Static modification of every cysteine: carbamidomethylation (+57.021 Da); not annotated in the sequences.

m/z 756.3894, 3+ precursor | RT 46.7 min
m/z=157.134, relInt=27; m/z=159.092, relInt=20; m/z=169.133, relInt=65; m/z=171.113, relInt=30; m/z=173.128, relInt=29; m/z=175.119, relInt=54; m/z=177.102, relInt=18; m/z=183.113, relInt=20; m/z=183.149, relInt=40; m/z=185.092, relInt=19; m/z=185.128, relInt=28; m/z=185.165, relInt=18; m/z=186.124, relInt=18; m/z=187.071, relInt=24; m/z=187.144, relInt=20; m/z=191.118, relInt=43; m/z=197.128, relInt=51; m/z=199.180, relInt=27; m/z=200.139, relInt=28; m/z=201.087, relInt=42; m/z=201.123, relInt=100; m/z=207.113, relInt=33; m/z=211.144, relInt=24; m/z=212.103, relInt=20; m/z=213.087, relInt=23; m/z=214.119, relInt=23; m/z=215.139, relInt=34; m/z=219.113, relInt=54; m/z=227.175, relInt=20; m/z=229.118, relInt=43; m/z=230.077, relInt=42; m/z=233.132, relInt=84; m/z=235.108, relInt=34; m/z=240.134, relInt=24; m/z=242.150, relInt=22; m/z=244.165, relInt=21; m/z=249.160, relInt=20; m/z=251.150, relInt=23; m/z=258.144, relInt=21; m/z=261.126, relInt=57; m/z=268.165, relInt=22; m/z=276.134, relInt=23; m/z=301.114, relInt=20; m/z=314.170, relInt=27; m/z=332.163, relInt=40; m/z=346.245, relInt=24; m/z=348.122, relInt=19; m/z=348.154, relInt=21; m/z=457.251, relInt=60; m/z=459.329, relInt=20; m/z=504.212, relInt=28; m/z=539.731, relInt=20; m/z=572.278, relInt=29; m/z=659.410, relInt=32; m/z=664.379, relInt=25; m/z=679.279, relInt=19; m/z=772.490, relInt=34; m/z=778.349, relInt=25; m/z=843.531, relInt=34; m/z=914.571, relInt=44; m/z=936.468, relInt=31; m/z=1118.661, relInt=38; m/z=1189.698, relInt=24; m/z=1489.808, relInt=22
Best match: M(ox)LAEM(ox)AVNDAAGFAALAEIAKK
Estimated confidence: very high
Mods: oxidation on M1 and oxidation on M5
Theoretical neutral mass: 2266.1337 Da
Error: +5.6 ppm
Explained intensity: 33%
Backbone bonds with an ion: 12 of 21
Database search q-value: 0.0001
Precursor neutral mass: 2266.146 Da
Annotated peaks: 346.245 = y3; 459.329 = y4; 659.410 = y6; 772.490 = y7; 843.531 = y8; 914.571 = y9; 1118.661 = y11; 1189.698 = y12; 1489.808 = y15; 261.126 = b2; 332.163 = b3; 679.279 = b6; 778.349 = b7; 197.128 = b2-CH4SO; 268.165 = b3-CH4SO; 233.132 = a2; 276.134 = int. AGF; 301.114 = int. NDA; 314.170 = int. LAE; 348.122 = int. AEM(ox)

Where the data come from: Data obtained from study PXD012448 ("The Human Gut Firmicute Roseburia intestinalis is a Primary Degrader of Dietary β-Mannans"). The sample under study is from Roseburia intestinalis L1-82. Conditions of this sample: strain: L1-82; genome: PRJNA30005; medium: YCFA with 0.5% glucose; time: mid-exponential phase. The digestion used trypsin. MS instrument: Q Exactive | fragmentation: HCD.